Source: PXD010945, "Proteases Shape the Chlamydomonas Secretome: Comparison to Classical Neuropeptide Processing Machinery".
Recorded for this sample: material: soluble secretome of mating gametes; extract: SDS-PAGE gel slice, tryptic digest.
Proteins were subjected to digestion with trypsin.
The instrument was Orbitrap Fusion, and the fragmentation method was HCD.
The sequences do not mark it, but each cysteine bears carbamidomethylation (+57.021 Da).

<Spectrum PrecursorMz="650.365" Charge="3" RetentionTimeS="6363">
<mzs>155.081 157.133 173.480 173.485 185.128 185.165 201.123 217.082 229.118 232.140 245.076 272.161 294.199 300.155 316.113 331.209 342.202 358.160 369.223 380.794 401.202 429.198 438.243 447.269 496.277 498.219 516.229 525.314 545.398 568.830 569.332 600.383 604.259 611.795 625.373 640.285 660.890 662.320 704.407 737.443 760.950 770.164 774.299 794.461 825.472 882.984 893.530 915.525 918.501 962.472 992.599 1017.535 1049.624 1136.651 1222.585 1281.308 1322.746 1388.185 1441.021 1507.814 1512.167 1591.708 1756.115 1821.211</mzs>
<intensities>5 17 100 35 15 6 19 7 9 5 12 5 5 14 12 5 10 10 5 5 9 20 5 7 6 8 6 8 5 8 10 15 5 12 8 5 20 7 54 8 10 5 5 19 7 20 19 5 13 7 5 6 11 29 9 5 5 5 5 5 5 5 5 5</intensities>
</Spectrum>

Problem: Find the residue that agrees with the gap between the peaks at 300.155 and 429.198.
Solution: Gap 129.043: glutamate (E), residue mass 129.043.

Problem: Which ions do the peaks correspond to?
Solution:
mz,ion
232.140,y2 +GR
331.209,y3 +V
600.383,y6 +GLV
737.443,y7 +H
369.223,y7(2+)
794.461,y8 +G
893.530,y9 +V
447.269,y9(2+)
992.599,y10 +V
1049.624,y11 +G
525.314,y11(2+)
1136.651,y12 +S
568.830,y12(2+)
625.373,y13(2+) +I
660.890,y14(2+) +A
704.407,y15(2+) +S
760.950,y16(2+) +I
825.472,y17(2+) +E
882.984,y18(2+) +D
918.501,y19(2+) +A
185.128,b2 +IA
300.155,b3 +D
429.198,b4 +E
157.133,a2
272.161,a3
401.202,a4
201.123,int IS
217.082,int DE-CO
245.076,int DE
316.113,int ADE
358.160,int DEI
569.332,y12(2+)+i

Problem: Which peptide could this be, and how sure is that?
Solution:
1. IADEISAISGVVGHGLVVGR, 99%

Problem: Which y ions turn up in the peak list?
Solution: y2, y3, y6, y7, y8, y9, y10, y11, y12, y13, y14, y15, y16, y17, y18 and y19.

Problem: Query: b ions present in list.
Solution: b2, b3 and b4.

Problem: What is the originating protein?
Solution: ribose-5-phosphate isomerase (CHLRE_07g314600v5, A8I668), residues 253 to 272.